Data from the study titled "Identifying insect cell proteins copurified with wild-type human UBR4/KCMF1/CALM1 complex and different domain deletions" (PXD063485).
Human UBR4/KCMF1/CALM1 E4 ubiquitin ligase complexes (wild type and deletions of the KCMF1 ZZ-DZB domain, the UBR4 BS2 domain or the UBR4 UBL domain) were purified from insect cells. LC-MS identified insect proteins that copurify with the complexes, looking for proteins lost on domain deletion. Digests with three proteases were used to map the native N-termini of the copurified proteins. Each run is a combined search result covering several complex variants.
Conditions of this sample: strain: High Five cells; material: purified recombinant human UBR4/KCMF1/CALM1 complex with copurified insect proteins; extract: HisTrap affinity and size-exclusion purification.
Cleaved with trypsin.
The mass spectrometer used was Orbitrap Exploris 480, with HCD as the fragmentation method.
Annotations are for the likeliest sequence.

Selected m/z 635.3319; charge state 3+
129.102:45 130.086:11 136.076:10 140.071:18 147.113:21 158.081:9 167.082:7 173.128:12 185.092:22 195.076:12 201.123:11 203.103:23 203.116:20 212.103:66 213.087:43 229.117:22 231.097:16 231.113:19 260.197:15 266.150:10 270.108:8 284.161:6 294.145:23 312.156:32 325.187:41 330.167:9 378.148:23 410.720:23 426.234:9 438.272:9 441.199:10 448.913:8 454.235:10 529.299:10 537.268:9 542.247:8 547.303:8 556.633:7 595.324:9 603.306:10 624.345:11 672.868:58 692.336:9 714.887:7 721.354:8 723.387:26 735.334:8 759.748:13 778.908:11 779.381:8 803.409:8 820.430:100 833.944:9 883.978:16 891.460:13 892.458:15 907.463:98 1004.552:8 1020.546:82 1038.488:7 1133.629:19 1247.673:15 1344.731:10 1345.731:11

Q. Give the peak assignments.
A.
147.113,y1 +K
595.324,y4 +EYR
820.430,y6 +PQ
410.720,y6^2
907.463,y7 +S
454.235,y7^2
1020.546,y8 +L
1133.629,y9 +I
1247.673,y10 +N
624.345,y10^2
1344.731,y11 +P
672.868,y11^2
231.097,b2 +ET
330.167,b3 +V
129.102,y1-H2O
130.086,y1-NH3
803.409,y6-NH3
778.908,y13-H2O^2
213.087,b2-H2O
312.156,b3-H2O
441.199,b4-H2O
542.247,b5-H2O
203.103,a2
167.082,internal SP-H2O
173.128,internal TV-CO
185.092,internal SP
201.123,internal TV
212.103,internal PN
229.117,internal VE
325.187,internal PNI
426.234,internal TPNI
438.272,internal PNIL
136.076,imm Y
1345.731,y11 isotope

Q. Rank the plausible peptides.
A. ETVETPNILSPQEYRK (very strong, 99%)

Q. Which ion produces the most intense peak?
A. Ion y6 is the peak at m/z 820.430: the last 6 residues (PQEYRK), charge 1+.

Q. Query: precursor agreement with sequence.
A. Taking 635.3302 as the calculated m/z, the error equals +2.7 ppm.

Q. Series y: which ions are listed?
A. y1, y4, y6, y7, y8, y9, y10 and y11.